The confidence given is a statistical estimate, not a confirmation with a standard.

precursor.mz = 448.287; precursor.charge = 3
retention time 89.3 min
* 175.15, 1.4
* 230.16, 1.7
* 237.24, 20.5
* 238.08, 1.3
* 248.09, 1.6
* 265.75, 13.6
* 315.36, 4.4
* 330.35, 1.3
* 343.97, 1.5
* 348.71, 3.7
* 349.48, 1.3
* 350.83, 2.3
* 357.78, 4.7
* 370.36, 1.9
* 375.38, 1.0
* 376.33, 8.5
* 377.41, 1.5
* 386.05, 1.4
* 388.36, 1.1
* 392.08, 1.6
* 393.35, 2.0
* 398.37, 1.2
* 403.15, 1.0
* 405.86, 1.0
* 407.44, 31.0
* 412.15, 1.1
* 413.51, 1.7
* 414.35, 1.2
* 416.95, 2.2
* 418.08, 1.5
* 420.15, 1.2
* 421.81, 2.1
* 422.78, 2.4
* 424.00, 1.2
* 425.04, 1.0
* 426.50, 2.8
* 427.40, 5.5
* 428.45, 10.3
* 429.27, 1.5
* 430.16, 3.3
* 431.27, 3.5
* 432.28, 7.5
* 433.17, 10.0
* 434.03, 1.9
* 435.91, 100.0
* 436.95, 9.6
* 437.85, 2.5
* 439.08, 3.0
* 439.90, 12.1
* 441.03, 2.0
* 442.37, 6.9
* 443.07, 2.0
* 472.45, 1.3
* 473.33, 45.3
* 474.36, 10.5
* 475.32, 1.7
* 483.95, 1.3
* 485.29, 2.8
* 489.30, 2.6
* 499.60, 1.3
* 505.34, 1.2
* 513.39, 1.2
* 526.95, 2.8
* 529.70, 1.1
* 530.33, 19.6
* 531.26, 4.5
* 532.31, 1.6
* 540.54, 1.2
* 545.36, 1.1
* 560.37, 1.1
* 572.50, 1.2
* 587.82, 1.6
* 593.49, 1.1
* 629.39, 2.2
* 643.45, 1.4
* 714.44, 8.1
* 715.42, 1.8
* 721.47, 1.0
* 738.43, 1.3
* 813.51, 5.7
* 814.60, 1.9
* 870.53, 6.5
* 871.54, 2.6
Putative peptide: (+229.16)-LQATAVGPK(+229.16)
Est. probability: 0.99
Next best: none
Mods: a TMT 6/10/11-plex tag on the N-terminus and a TMT 6/10/11-plex tag on K9
Intensity explained: 65%
Cleavages seen: 5 of 8
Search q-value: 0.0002
Protein's organism: Homo sapiens
Fragment annotation:
237.24	y_2++
265.75	y_3++
348.71	b_5-H2O++
350.83	y_5++
357.78	b_5++
376.33	y_1
377.41	y_1 isotope
407.44	b_6++
435.91	b_7++
473.33	y_2
474.36	y_2 isotope
530.33	y_3
531.26	y_3 isotope
629.39	y_4
714.44	b_5
715.42	b_5 isotope
813.51	b_6
814.60	b_6 isotope
870.53	b_7
871.54	b_7 isotope

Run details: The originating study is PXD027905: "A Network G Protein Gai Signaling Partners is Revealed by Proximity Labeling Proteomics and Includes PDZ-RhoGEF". Material from Homo sapiens was analysed. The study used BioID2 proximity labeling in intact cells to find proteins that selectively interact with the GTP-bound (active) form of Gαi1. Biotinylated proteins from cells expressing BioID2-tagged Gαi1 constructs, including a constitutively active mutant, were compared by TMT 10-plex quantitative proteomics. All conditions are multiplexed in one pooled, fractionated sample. The proteins were cleaved with trypsin. How were the spectra acquired? On Orbitrap Fusion, using CID. Fragments were measured at unit resolution, so match them within 0.5 m/z.